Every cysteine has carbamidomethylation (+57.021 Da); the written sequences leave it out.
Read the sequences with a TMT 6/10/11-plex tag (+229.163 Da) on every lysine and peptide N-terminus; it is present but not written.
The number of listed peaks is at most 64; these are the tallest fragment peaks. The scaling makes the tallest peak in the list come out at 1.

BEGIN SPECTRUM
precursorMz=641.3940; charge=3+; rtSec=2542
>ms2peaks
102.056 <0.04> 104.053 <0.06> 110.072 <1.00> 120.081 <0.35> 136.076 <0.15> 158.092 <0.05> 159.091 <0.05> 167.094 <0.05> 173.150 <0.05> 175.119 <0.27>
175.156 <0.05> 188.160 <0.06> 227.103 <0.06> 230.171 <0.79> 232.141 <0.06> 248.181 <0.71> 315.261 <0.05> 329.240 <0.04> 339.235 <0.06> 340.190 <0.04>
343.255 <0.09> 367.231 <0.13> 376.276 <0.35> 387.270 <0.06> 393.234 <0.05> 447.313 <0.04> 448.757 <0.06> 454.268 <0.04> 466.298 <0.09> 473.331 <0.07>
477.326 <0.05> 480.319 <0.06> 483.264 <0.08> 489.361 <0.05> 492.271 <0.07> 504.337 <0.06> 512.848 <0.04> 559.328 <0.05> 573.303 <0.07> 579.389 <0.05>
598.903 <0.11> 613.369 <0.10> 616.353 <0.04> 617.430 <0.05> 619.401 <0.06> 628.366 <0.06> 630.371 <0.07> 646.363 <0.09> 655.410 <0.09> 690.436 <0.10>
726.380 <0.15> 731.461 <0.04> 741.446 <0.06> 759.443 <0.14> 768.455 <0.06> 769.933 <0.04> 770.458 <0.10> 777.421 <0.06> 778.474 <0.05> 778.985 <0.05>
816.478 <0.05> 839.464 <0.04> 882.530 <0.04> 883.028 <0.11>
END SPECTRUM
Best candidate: HLMDLLKPELVR
Match probability: 99%
Competing matches: none close
Mods: only the fixed ones; Molecular formula: C82[13C]8H154N20[15N]2O21S; Mass error: +0.7 ppm; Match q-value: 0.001; Protein: Gamma-tubulin complex component 3 (TUBGCP3, Q96CW5); Protein positions: 576-587; Organism: Homo sapiens
Matched peaks: Imm-E at 102.056, Imm-M at 104.053, Imm-H at 110.072, y1-NH3 at 158.092, y1 at 175.119, intact tag at 230.171, a1 at 339.235, internal PEL at 340.190, b1 at 367.231, y3 at 387.270, b2 at 480.319, y8(2+) at 598.903, y5 at 613.369, b7(2+) at 655.410, b4 at 726.380, b9-H2O(2+) at 759.443, b9(2+) at 768.455, y11(2+) at 778.474, b10-NH3(2+) at 816.478, b5 at 839.464

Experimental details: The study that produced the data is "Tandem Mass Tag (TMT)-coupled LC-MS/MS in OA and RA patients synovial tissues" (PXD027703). The sample derives from Homo sapiens. Recorded for this sample: run type: fraction series; material: synovial tissue; mixed groups: rheumatoid arthritis pools and osteoarthritis pools; extract: high pH reversed-phase peptide fraction. Peptides were produced with trypsin as the protease. MS/MS on Q Exactive, fragmentation by HCD.